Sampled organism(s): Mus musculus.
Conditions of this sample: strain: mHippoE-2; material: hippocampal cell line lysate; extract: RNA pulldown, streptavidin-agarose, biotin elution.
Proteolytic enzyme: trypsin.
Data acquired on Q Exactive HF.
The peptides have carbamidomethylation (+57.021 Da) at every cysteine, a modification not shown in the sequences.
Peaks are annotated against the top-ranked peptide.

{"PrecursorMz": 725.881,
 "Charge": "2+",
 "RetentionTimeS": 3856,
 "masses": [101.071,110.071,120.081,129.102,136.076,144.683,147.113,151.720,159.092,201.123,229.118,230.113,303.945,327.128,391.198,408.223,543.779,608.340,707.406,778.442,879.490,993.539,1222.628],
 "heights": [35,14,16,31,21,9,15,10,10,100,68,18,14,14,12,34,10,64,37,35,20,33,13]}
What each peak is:
  147.113 y1
  408.223 y3
  608.340 y5
  707.406 y6
  778.442 y7
  879.490 y8
  993.539 y9
  1222.628 y11
  229.118 b2
  129.102 y1-H2O
  391.198 y3-NH3
  201.123 a2
  230.113 int TQ
  101.071 imm(Q)
  120.081 imm(F)
ID: DLTQNTAVSINFK (99%)
Mods: none
Monoisotopic mass: 1449.7464 Da
Intensity explained: 84%
Bonds covered: 8 of 12
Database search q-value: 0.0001
Protein match: 5'-3' exoribonuclease 2 (Xrn2, Q9DBR1)
Residues the ladder does not order: D1-L2, T3-Q4, S9-I10, N11-F12